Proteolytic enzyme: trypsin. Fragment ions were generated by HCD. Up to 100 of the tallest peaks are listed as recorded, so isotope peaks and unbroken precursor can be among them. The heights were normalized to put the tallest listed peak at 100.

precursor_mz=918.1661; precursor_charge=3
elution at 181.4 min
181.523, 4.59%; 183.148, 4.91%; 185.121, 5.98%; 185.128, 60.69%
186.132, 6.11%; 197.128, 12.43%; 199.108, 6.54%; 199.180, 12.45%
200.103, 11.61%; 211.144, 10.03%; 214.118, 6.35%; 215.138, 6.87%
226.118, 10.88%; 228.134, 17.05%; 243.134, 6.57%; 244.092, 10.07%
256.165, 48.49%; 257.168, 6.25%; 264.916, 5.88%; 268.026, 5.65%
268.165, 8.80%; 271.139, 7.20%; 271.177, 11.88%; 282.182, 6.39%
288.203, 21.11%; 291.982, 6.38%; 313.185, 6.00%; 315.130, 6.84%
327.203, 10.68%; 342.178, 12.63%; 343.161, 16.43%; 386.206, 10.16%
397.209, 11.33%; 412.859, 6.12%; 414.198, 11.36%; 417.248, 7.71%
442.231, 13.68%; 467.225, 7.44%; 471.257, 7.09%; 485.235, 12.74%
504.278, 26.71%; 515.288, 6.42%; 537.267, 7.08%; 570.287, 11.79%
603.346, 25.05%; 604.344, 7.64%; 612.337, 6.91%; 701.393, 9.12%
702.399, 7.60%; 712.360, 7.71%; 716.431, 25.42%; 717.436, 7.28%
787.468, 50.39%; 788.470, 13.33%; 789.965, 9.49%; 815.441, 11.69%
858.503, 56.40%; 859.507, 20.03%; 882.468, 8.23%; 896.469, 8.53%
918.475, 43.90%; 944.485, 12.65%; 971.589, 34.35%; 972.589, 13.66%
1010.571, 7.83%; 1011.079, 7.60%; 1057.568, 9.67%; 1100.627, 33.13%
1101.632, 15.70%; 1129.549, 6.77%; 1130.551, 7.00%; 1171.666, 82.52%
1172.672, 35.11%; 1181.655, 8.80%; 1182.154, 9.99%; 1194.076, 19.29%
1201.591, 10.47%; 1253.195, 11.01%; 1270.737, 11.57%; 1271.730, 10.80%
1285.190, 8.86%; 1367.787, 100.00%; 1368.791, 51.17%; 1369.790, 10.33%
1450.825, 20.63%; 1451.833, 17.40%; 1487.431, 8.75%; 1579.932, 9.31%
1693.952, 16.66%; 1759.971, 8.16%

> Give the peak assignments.
185.128 -> b2; 186.132 -> b2 13C; 197.128 -> int PV; 200.103 -> int AAG; 214.118 -> int AAA; 215.138 -> int EL-CO; 228.134 -> int VQ; 243.134 -> int EL; 244.092 -> int GAD; 256.165 -> b3; 257.168 -> b3 13C; 268.165 -> int PVA; 271.139 -> int AAAG; 271.177 -> y2-NH3; 288.203 -> y2; 315.130 -> int AGAD; 327.203 -> b4; 343.161 -> int QVD; 397.209 -> int PVAE; 417.248 -> y3; 442.231 -> int DVVQ; 471.257 -> int QVDK; 504.278 -> y4; 570.287 -> b7; 603.346 -> y5; 604.344 -> y5 13C; 716.431 -> y6; 717.436 -> y6 13C; 787.468 -> y7; 788.470 -> y7 13C; 858.503 -> y8; 859.507 -> y8 13C; 971.589 -> y9; 972.589 -> y9 13C; 1100.627 -> y10; 1101.632 -> y10 13C; 1171.666 -> y11; 1172.672 -> y11 13C; 1270.737 -> y12; 1271.730 -> y12 13C; 1367.787 -> y13; 1368.791 -> y13 13C; 1369.790 -> y13 13C2; 1450.825 -> y14-CH4SO; 1451.833 -> y14-CH4SO 13C; 1693.952 -> y16-CH4SO

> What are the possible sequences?
- IAAAGADVVQVDKM[Oxidation]PVAELAALVSEIR [very strong]

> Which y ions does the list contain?
y2, y3, y4, y5, y6, y7, y8, y9, y10, y11, y12 and y13.

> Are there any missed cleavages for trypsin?
Missed sites: 1, after K13.

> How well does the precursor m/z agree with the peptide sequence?
With a calculated m/z of 918.1686, the error comes to -2.8 ppm.